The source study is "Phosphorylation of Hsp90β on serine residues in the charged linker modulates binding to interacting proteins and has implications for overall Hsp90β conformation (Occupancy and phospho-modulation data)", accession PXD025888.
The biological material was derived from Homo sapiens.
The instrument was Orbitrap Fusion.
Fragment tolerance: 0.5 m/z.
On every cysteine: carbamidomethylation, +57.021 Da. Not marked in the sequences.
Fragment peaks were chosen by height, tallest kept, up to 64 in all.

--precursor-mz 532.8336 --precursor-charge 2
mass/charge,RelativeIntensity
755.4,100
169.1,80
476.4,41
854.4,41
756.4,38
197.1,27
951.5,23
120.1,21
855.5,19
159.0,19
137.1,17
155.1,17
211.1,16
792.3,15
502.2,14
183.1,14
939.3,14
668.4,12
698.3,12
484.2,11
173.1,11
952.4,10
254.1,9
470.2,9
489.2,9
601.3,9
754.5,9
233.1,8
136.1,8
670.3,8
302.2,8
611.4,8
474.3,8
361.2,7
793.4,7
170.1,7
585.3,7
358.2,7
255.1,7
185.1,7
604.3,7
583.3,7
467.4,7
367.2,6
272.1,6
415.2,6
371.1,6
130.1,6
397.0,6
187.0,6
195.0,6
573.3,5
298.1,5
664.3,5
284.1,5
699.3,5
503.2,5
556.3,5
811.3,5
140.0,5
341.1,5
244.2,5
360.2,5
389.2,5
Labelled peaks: 155.1 [y1 +K(+8.01)], 254.1 [y2 +V], 367.2 [y3 +L], 611.4 [y5 +PF], 668.4 [y6 +G], 755.4 [y7 +S], 854.4 [y8 +V], 951.5 [y9 +P], 476.4 [y9^2], 211.1 [b2 +IP], 397.0 [b4 +VS], 698.3 [b7 +GPF], 811.3 [b8 +L], 137.1 [y1-H2O], 183.1 [a2], 120.1 [immonium F], 699.3 [b7 isotope], 756.4 [y7 isotope], 855.5 [y8 isotope], 952.4 [y9 isotope]
Top hit: IPVSGPFLVK(+8.01) [99%]
Modified residues: a heavy SILAC label on K10
Molecular formula: C46[13C]6H85N9[15N]2O12
Theoretical neutral mass: 1063.6521 Da
Precursor mass error: +0.5 ppm
Intensity explained: 50%
Cleavages seen: 8 of 9
From protein: Insulin-like growth factor 2 mRNA-binding protein 3 (IGF2BP3, O00425)
Location: 27-36
Residues the ladder does not order: P6-F7